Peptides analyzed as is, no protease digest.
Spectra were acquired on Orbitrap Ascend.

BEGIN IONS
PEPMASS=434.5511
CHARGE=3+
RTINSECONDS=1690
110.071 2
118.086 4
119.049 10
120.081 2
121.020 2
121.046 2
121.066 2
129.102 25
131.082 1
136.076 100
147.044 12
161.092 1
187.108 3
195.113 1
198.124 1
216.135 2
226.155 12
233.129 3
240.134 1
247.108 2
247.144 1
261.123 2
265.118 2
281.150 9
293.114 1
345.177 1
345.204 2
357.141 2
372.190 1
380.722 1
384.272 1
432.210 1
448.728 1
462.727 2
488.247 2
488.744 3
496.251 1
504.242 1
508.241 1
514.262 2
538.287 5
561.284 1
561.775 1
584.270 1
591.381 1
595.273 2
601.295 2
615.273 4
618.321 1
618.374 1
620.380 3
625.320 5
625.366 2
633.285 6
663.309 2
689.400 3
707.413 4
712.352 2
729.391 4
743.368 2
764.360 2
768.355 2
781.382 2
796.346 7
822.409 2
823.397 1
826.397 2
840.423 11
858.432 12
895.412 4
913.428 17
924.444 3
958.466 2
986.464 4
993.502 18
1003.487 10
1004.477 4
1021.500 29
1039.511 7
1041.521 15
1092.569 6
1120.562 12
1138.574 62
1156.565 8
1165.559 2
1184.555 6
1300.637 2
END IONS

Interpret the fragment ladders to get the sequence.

The precursor is at m/z 434.5511, its charge is 3+, and its neutral mass is 1300.631 Da.

y ladder, read from the C-terminal end, beginning with water plus a proton (19.018):
y1 118.086: +99.068 = V
y2 281.150: +163.064 = Y
y4 538.287: +257.137 = a mass that would fit E + K, or R + T
y5 625.320: +87.033 = S
y6 712.352: +87.032 = S
y7 826.397: +114.045 = N
y8 913.428: +87.031 = S
y9 1041.521: +128.093 = K
y10 1138.574: +97.053 = P
Step from the final y ion to the whole peptide (MH+): 163.06 = Y

Stepping through the b ions from the N-terminus, beginning from a proton (1.007):
b2 261.123: +260.116 = a mass that would fit L/I + M(+15.99), or P + Y
b(n) 764.360: +503.237 = a stretch of undetermined residues
b(n) 1021.500: +257.140 = a mass that would fit E + K, or R + T
b(n) 1184.555: +163.055 = Y
From: last b ion; to: whole peptide (MH+ - H2O); difference: 99.07 = V

So far the sequence reads YPKSNSS<257.140>YV, with masses in place of the unread parts.

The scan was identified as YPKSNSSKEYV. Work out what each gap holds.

KE accounts for the 257.140 gap (calc. 257.138).
Calculated mass 1300.630 Da; observed 1300.631 Da.

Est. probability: 99%
Peaks accounted for:
118.086,y1+
136.076,imm(Y)
195.113,b3++
198.124,internal KS-H2O
216.135,internal KS
226.155,internal PK
233.129,a2+
261.123,b2+
265.118,internal EY-CO
281.150,y2+
293.114,internal EY
345.177,internal SKE
372.190,b3-NH3+
432.210,internal SSKE
508.241,internal SKEY
514.262,internal PKSNS
538.287,y4+
561.284,y10-NH3++
584.270,b10-NH3++
601.295,internal PKSNSS
625.320,y5+
712.352,y6+
764.360,b7+
826.397,y7+
895.412,y8-H2O+
913.428,y8+
993.502,a9+
1003.487,b9-H2O+
1004.477,b9-NH3+
1021.500,b9+
1041.521,y9+
1120.562,y10-H2O+
1138.574,y10+
1156.565,a10+
1184.555,b10+